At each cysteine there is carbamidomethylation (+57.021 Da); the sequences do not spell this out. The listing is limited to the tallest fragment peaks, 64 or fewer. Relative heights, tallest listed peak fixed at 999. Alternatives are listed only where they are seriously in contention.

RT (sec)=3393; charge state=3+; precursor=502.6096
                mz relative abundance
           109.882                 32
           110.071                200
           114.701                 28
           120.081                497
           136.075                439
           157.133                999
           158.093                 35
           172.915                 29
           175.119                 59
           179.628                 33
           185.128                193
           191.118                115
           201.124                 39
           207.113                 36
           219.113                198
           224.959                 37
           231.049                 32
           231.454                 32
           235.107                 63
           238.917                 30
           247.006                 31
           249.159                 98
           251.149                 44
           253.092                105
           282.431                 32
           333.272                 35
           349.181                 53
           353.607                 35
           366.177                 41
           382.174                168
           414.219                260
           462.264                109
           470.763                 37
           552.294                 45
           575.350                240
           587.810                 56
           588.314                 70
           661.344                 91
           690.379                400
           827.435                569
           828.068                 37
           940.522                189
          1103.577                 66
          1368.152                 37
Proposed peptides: {"AIFAYIHDILSSR": "99%"}
PTMs: none | Cleavages seen: 10 of 12 | Observed mass: 1504.807 Da | Stretches of unproven order: A1-I2
Annotation:
a2 157.133
y7 827.435
immonium F 120.081
immonium Y 136.075
y6 690.379
y7^2+ 414.219
y5 575.350
immonium H 110.071
internal FA 219.113
b2 185.128
y8 940.522
internal FAY 382.174
internal FA-CO 191.118
y4 462.264
internal HD 253.092
y11^2+ 661.344
y10^2+ isotope 588.314
y9 1103.577
internal AY 235.107
y1 175.119
y10^2+ 587.810
y3 349.181
y9^2+ 552.294
internal IH 251.149
internal IHD 366.177
internal LS 201.124
y8^2+ 470.763
internal AY-CO 207.113
y1-NH3 158.093

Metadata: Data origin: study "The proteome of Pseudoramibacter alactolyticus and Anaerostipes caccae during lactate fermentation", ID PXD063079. Species in the dataset: Anaerostipes caccae and Pseudoramibacter alactolyticus. Experimental condition: material: cells; time: mid-exponential phase. enzyme=trypsin. Instrument = Q Exactive; fragmentation = HCD.